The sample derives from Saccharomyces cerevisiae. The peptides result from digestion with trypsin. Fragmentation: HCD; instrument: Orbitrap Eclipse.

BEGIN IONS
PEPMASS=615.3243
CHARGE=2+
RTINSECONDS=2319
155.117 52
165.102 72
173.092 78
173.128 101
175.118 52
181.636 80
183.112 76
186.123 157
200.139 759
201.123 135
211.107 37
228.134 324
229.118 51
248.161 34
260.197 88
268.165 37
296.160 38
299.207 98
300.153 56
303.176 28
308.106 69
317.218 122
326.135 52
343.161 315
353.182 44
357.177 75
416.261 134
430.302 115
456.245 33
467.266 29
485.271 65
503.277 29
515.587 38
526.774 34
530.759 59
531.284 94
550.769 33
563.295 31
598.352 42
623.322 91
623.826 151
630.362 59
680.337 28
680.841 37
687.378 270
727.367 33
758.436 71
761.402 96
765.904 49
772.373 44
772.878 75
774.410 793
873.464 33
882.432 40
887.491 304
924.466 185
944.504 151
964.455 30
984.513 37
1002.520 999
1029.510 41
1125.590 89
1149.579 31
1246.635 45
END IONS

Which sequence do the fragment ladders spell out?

Precursor: m/z 615.3243; charge: 2+; neutral mass: 1228.634 Da.

y ladder from the C-terminus, baseline water + proton = 19.018:
y1 175.118: +156.100 = R
y2 303.176: +128.058 = Q
y3 416.261: +113.085 = L/I
y4 531.284: +115.023 = D
y5 630.362: +99.078 = V
y6 687.378: +57.016 = G
y7 774.410: +87.032 = S
y8 887.491: +113.081 = L/I
y9 1002.520: +115.029 = D
Intact peptide (MH+) less the final y ion: 227.12 = a gap that could be A + R, or L/I + N, or Q + V

From the N-terminus, the b series, with one proton (1.007) as its origin:
b2 228.134: +227.127 = a gap that could be A + R, or L/I + N, or Q + V
b3 343.161: +115.027 = D
b4 456.245: +113.084 = L/I

The steps fix [227.127]DLSGVDLQR, where a mass stands for residues that they leave open. I and L are not distinguished.

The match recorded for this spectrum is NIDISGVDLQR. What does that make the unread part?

NI accounts for the 227.127 gap (calc. 227.127).
Peptide mass: 1228.641 Da (calculated).

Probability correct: 99%
Fragment ions: 175.118 [y_1] | 303.176 [y_2] | 416.261 [y_3] | 531.284 [y_4] | 630.362 [y_5] | 687.378 [y_6] | 774.410 [y_7] | 887.491 [y_8] | 1002.520 [y_9] | 228.134 [b_2] | 343.161 [b_3] | 456.245 [b_4] | 984.513 [y_9-H2O] | 211.107 [b_2-NH3] | 326.135 [b_3-NH3] | 200.139 [a_2] | 173.128 [internal IS-CO] | 183.112 [internal IS-H2O] | 201.123 [internal IS] | 229.118 [internal ID] | 357.177 [internal DLQ]